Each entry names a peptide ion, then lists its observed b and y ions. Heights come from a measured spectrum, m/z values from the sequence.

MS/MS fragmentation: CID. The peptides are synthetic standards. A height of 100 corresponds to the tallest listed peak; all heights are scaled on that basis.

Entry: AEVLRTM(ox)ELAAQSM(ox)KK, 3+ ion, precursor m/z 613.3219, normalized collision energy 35
201.087 11 b2
354.689 11 y6++
390.208 11 y7++
446.750 11 y8++
473.737 22 b8++
509.275 22 y4
530.279 22 b9++
565.797 17 b10++
569.341 11 b5
584.789 11 y10++
601.316 11 b11++
637.334 17 y5
708.371 50 y6
713.363 17 y12++
769.905 50 y13++
779.408 56 y7
819.439 100 y14++
946.466 28 b8
1059.550 11 b9
1130.587 6 b10

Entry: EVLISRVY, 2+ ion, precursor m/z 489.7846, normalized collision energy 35
182.081 21 y1
229.118 9 b2
281.150 5 y2
319.187 2 y5++
342.202 7 b3
375.729 8 y6++
399.248 5 b7++
437.251 48 y3
455.286 8 b4
524.283 100 y4
542.318 1 b5
637.367 24 y5
698.420 4 b6
750.451 22 y6
797.488 18 b7

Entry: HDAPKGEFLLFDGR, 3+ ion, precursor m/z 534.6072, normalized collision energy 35
175.119 7 y1
211.095 4 b4++
232.140 39 y2
247.622 1 y4++
253.093 5 b2
303.653 9 b6++
304.164 20 y5++
324.130 35 b3
347.167 25 y3
360.706 5 y6++
368.175 6 b7++
421.183 5 b4
434.240 4 y7++
441.709 16 b8++
494.236 100 y4
498.251 40 b9++
498.761 34 y8++
527.272 2 y9++
549.278 7 b5
554.793 54 b10++
591.319 7 y10++
606.299 6 b6
607.320 72 y5
628.327 9 b11++
639.846 71 y11++
675.364 2 y12++
685.841 61 b12++
714.351 11 b13++
720.404 15 y6
732.878 4 y13++
735.342 8 b7
867.472 7 y7
882.410 6 b8
995.495 9 b9
996.515 7 y8
1053.536 6 y9

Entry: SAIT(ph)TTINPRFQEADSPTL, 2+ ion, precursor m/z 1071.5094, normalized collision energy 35
330.202 11 y3
417.234 10 y4
453.174 1 b4
532.261 2 y5
554.222 3 b5
603.298 4 y6
655.270 3 b6
732.341 9 y7
768.354 7 b7
805.882 2 b14++
845.426 7 y15++
860.400 3 y8
882.397 13 b8
906.912 3 b16++
935.933 2 y16++
979.450 2 b9
992.475 7 y17++
1005.962 15 b18++
1007.468 11 y9
1027.993 3 y18++
1135.551 6 b10
1163.569 5 y10
1260.622 100 y11
1282.619 2 b11
1374.665 41 y12
1410.678 8 b12
1487.749 4 y13
1539.720 8 b13
1588.797 7 y14
1610.757 8 b14
1689.844 3 y15
1725.784 14 b15
1812.816 22 b16

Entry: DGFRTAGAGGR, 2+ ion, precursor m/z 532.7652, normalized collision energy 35
417.220 3 y5
445.709 5 b10++
446.741 1 y9++
475.252 100 y10++
488.258 3 y6
589.305 4 y7
776.369 1 b8
890.411 2 b10

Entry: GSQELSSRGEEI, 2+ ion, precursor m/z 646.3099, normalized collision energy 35
261.145 7 y2
402.162 6 b4
447.209 5 y4
451.720 2 b9++
515.246 17 b5
516.241 16 b10++
574.283 8 y10++
580.763 100 b11++
602.278 7 b6
603.310 8 y5
689.310 2 b7
690.342 16 y6
777.374 38 y7
845.411 25 b8
890.458 12 y8
902.433 4 b9
1019.500 7 y9
1031.475 37 b10
1160.518 8 b11

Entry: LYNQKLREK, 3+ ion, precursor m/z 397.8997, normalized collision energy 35
277.155 5 b2
337.221 1 y5++
432.257 2 y3
458.272 92 y7++
523.293 9 b8++
539.804 100 y8++
545.341 4 y4
673.436 1 y5